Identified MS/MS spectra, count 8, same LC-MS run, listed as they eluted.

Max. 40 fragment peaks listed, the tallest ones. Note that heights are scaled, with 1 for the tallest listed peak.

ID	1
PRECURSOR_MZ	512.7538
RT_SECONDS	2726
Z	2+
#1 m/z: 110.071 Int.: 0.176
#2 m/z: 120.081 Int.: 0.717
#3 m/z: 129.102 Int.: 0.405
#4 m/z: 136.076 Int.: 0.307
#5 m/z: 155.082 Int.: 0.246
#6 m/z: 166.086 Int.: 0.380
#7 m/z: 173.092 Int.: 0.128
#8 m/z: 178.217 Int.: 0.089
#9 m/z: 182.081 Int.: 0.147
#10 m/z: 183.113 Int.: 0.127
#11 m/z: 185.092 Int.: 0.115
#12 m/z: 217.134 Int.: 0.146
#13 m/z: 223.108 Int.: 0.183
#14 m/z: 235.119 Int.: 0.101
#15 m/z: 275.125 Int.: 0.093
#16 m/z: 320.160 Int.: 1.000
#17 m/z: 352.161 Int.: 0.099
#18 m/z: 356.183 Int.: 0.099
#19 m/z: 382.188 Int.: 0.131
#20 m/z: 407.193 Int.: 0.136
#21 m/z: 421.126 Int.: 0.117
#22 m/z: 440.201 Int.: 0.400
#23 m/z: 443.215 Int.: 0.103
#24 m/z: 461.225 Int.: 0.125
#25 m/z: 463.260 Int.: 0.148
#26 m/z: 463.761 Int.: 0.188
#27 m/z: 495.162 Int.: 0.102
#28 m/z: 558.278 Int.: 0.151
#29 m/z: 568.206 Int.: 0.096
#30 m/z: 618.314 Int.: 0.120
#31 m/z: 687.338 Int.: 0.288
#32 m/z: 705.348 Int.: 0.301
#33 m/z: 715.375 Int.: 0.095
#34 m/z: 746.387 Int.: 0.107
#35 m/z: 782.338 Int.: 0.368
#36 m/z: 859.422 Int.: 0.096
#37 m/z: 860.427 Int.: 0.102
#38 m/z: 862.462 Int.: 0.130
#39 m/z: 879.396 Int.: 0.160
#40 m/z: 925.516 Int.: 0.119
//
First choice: FPHHVSPGF
Probability: 99%
Competing matches: none
Peak identities:
imm. H	110.071
imm. F	120.081
PG internal	155.082
y(1)	166.086
SP internal	185.092
a(2)	217.134
y(2)	223.108
PH internal	235.119
HH internal	275.125
y(3)	320.160
b(3)	382.188
y(4)	407.193
HHVS internal	461.225
PHHVS internal	558.278
b(5)	618.314
b(6)-H2O	687.338
b(6)	705.348
b(8)	859.422
b(8) 13C	860.427

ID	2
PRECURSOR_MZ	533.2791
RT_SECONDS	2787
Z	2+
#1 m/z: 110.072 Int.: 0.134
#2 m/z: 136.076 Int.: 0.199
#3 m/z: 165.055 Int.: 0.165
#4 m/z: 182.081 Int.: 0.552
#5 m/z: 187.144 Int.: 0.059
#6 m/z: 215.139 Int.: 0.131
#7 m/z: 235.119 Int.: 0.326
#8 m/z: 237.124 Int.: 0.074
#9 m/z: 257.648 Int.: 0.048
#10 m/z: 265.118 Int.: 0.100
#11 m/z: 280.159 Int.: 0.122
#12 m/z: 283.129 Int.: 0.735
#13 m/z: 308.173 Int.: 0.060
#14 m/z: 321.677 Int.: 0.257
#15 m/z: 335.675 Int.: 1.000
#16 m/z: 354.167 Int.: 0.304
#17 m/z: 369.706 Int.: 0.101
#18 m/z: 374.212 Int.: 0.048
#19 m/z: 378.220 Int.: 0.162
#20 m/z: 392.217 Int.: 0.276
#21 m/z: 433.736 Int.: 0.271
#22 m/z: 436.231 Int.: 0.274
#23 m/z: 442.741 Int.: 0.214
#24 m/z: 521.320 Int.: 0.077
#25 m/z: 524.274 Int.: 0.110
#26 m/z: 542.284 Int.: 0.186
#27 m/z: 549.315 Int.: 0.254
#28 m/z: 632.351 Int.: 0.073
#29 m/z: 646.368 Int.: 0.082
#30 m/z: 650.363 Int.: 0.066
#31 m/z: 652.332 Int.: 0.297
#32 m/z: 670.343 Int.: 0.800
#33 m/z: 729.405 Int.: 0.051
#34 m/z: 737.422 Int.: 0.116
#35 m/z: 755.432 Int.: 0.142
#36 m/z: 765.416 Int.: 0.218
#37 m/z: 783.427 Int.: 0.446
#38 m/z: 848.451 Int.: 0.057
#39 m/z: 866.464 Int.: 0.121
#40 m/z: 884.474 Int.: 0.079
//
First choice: HPHGLQITY
Probability: 99%
Competing matches: none
Peak identities:
imm. H	110.072
imm. Y	136.076
y(1)	182.081
IT-CO internal	187.144
IT internal	215.139
b(2)	235.119
y(2)-H2O	265.118
y(2)	283.129
HGL internal	308.173
b(6)^2	335.675
b(3)-H2O	354.167
b(7)^2	392.217
b(8)-H2O^2	433.736
HGLQ internal	436.231
b(8)^2	442.741
y(4)	524.274
b(5)	542.284
PHGLQI internal	646.368
b(6)-H2O	652.332
b(6)	670.343
a(7)	755.432
b(7)-H2O	765.416
b(7)	783.427
b(8)-H2O	866.464
b(8)	884.474

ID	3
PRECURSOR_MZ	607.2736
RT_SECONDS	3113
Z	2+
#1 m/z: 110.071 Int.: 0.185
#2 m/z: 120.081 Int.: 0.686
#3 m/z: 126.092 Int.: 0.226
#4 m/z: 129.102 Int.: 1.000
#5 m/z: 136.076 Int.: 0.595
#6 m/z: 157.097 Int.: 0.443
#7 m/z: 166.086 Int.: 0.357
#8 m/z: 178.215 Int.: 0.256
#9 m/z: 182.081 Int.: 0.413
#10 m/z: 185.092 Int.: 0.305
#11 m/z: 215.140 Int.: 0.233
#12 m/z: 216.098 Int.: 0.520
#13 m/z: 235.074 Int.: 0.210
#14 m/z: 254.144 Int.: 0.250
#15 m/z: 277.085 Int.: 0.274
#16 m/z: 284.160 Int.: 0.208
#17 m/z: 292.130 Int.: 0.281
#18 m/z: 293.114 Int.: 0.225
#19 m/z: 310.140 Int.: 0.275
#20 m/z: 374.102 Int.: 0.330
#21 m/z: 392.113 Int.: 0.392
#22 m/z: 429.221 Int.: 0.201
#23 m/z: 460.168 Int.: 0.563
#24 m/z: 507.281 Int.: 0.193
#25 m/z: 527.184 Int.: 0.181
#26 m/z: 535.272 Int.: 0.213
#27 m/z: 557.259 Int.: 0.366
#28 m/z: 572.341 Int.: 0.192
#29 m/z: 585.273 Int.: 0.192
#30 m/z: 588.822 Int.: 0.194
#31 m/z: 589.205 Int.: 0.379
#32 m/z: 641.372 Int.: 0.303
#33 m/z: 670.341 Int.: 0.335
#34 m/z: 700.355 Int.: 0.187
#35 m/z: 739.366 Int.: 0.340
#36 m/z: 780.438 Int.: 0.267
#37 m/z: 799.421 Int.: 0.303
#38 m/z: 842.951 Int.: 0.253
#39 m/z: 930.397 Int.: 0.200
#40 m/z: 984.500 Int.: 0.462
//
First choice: SPVGSEISM(+15.99)QY
Probability: 99%
Competing matches: none
Peak identities:
imm. Y	136.076
a(2)	157.097
y(1)	182.081
b(2)	185.092
b(3)	284.160
y(2)-H2O	292.130
y(2)-NH3	293.114
y(2)	310.140
y(4)-NH3	527.184
b(6)	557.259
b(7)	670.341
b(8)-H2O	739.366
y(8)	930.397

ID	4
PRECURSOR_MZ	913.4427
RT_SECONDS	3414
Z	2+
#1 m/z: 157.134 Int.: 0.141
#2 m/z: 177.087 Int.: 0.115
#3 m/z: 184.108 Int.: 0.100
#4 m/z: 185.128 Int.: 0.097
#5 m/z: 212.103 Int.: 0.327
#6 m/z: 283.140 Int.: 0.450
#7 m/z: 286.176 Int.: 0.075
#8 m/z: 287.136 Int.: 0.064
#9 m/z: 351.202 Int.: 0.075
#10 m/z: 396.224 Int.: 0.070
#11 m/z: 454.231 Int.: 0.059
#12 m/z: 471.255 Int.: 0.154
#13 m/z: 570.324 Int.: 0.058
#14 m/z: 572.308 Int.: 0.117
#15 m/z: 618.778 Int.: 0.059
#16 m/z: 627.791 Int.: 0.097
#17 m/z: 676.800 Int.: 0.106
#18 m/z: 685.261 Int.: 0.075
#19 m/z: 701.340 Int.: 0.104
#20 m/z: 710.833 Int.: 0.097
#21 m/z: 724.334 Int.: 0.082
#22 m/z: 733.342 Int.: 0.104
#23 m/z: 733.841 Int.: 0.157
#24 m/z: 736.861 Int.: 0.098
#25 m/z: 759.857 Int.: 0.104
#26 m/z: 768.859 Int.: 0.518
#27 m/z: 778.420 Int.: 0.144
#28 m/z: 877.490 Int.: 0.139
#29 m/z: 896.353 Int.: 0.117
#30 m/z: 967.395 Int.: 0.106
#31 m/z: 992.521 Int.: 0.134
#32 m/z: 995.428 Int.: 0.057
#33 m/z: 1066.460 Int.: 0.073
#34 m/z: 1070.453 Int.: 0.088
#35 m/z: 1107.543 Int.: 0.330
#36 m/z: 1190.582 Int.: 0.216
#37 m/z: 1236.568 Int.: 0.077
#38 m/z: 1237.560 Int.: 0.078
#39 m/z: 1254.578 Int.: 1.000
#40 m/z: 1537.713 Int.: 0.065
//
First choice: ALTNAVAHVDDM(+15.99)PNALSA
Probability: 99%
Competing matches: none
Peak identities:
a(2)	157.134
y(2)	177.087
PN-CO internal	184.108
b(2)	185.128
PN internal	212.103
PNA internal	283.140
b(3)	286.176
TNA internal	287.136
PNAL internal	396.224
b(5)-NH3	454.231
b(5)	471.255
b(6)	570.324
y(6)	572.308
b(12)^2	627.791
b(14)-H2O^2	724.334
b(14)^2	733.342
b(14)^2 13C	733.841
b(15)-H2O^2	759.857
b(15)^2	768.859
b(8)	778.420
b(9)	877.490
b(10)	992.521
b(11)	1107.543
b(12)-CH4SO	1190.582
b(12)-H2O	1236.568
b(12)-NH3	1237.560
b(12)	1254.578

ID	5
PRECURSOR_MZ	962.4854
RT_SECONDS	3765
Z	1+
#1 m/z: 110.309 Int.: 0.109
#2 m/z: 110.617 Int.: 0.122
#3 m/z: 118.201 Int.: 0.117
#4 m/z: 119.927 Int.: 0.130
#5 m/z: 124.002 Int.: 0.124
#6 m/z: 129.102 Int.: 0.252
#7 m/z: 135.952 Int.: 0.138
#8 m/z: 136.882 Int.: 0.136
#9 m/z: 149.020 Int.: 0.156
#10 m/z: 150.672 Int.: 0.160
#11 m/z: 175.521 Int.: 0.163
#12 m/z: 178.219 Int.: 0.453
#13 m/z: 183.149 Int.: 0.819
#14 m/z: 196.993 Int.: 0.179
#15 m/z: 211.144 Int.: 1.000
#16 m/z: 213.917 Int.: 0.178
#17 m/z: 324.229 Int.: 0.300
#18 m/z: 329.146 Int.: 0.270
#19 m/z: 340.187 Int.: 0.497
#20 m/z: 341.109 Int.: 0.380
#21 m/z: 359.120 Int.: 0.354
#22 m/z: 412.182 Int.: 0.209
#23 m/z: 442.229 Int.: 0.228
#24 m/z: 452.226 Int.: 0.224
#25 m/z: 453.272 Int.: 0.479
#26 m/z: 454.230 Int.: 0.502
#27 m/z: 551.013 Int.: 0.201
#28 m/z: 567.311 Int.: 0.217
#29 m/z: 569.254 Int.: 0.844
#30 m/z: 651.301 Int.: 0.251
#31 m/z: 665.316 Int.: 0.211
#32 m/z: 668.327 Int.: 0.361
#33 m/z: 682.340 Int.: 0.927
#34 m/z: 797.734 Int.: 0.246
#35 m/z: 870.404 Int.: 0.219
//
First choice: LPIENDVY
Probability: 98%
Competing matches: none
Peak identities:
a(2)	183.149
b(2)	211.144
b(3)	324.229
NDV internal	329.146
PIE internal	340.187
END-H2O internal	341.109
END internal	359.120
b(4)	453.272
PIEN internal	454.230
b(5)	567.311
PIEND internal	569.254
b(6)-NH3	665.316
PIENDV internal	668.327
b(6)	682.340

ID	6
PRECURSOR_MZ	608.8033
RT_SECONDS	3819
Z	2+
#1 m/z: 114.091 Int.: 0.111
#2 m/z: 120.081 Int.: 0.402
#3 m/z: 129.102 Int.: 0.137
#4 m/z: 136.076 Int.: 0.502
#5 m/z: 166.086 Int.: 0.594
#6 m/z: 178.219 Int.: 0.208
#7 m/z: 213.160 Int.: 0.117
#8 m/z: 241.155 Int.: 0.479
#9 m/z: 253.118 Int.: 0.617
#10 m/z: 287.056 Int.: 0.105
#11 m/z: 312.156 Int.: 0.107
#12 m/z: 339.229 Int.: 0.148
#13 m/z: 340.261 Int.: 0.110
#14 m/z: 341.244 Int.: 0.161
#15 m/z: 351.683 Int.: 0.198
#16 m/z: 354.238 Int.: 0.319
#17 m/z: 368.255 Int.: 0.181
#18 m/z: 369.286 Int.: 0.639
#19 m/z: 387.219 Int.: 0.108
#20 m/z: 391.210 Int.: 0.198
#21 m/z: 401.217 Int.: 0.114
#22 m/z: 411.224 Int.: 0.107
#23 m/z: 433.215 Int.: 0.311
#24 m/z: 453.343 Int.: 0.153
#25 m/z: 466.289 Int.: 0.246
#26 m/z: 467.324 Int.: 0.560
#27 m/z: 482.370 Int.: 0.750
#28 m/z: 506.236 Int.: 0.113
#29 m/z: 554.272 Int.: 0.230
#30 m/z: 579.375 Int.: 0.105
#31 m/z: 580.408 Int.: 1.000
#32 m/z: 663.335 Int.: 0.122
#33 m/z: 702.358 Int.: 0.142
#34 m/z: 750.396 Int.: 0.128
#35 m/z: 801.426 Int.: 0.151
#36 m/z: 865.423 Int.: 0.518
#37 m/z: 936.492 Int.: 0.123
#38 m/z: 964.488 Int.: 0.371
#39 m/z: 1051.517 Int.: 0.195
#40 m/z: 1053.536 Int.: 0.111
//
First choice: YPVGHPVDVSF
Probability: 99%
Competing matches: none
Peak identities:
imm. F	120.081
imm. Y	136.076
y(1)	166.086
y(2)	253.118
PVD internal	312.156
PVGH internal	391.210
PVDV internal	411.224
b(8)^2	433.215
b(5)	554.272
y(6)	663.335
b(7)	750.396
b(8)	865.423
a(9)	936.492
b(9)	964.488
b(10)	1051.517
y(10)	1053.536

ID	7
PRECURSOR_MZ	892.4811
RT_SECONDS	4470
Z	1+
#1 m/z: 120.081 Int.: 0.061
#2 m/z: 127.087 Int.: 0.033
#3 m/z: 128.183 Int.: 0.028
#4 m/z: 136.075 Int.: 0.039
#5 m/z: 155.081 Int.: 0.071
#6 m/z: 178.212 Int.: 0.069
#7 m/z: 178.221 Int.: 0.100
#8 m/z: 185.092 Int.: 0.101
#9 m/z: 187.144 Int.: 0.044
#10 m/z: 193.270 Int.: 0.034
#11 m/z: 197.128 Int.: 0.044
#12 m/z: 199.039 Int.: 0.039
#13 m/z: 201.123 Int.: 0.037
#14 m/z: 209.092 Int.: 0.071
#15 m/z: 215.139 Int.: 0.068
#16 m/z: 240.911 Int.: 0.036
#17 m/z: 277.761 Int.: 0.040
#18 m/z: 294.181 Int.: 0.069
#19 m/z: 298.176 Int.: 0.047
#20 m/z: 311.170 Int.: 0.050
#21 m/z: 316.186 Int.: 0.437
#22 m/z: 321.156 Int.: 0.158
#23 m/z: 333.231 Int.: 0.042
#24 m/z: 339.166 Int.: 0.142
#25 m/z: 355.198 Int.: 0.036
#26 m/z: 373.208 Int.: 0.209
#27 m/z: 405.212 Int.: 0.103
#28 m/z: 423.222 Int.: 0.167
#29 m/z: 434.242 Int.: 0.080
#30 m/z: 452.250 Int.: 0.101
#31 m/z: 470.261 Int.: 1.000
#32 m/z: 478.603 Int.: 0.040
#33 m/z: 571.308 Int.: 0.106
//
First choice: (-17.03)-QPITPGPSI
Probability: 99%
Competing matches: none
Peak identities:
PG-CO internal	127.087
PG internal	155.081
PS internal	185.092
IT-CO internal	187.144
IT-H2O internal	197.128
y(2)-H2O	201.123
b(2)	209.092
IT internal	215.139
a(3)	294.181
y(3)-H2O	298.176
y(3)	316.186
PGPS internal	339.166
y(4)-H2O	355.198
y(4)	373.208
b(4)-H2O	405.212
b(4)	423.222
y(5)-H2O	452.250
y(5)	470.261
y(6)	571.308

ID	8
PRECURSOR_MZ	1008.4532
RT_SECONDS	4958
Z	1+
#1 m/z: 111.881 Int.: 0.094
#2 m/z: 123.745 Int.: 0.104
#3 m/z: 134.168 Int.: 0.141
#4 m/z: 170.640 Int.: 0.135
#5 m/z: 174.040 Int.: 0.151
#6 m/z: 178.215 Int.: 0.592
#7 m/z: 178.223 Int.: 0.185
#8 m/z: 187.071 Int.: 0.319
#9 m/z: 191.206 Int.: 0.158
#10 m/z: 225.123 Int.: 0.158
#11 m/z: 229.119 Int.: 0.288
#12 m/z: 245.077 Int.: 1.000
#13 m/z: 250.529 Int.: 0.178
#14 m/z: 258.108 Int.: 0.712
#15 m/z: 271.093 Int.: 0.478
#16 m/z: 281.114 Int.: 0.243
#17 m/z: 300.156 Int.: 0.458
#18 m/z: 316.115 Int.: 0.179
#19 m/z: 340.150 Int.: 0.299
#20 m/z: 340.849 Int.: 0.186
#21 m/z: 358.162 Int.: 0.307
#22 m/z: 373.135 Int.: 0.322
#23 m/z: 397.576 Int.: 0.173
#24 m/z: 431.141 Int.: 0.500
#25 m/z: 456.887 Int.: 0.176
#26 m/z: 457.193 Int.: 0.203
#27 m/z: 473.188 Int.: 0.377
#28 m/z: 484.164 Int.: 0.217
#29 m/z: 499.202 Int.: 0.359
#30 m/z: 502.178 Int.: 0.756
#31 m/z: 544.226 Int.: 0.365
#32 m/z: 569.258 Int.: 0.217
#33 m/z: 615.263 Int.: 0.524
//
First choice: DEIDAALDF
Probability: 99%
Competing matches: none
Peak identities:
b(2)	245.077
DAA internal	258.108
y(2)	281.114
IDA internal	300.156
b(3)	358.162
b(4)	473.188
b(5)	544.226
b(6)	615.263

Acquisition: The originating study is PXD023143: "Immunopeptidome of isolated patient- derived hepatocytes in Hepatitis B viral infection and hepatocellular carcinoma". Sample source (organism): Homo sapiens. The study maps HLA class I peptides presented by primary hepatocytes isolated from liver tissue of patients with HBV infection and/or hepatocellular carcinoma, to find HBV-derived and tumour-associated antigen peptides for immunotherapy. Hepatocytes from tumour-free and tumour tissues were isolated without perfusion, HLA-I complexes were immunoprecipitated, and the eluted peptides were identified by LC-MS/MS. Sample conditions: extract: HLA-I bound peptides (immunoprecipitation). Measurement was carried out with no protease digestion. Spectra were acquired by HCD fragmentation; the instrument was Orbitrap Fusion Lumos.